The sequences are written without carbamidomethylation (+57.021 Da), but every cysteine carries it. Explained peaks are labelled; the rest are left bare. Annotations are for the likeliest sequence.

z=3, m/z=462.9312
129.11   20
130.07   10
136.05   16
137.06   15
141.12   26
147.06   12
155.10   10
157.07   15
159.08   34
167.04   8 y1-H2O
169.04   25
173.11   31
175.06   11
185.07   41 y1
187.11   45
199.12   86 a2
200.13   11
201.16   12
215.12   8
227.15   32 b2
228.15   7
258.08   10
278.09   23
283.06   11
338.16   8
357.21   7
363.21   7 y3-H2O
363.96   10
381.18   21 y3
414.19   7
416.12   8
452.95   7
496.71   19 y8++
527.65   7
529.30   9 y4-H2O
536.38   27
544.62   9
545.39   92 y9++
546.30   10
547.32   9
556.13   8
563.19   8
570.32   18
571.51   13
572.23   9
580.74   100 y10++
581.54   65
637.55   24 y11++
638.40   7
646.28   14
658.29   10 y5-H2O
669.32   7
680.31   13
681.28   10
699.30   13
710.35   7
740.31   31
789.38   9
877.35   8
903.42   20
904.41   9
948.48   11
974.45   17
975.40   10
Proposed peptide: IIAPANMER[Label:13C(6)15N(4)]PVR[Label:13C(6)15N(4)]
Confidence in the match: 0.99
Lower-ranked matches: none
Molecular formula: C47[13C]12H103N11[15N]8O16S; Precursor mass error: +0.1 ppm; Share of listed intensity explained: 37%; Organism: Homo sapiens; Observed mass: 1385.772 Da; Order not fixed by the main ion series: A5-R9, P10-V11

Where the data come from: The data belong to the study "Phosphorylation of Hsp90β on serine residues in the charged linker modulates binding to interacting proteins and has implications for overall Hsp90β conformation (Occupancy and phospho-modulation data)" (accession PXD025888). organism=Homo sapiens. Tandem mass spectra were obtained on Orbitrap Fusion. Low-resolution MS/MS; allow 0.5 m/z on fragment masses.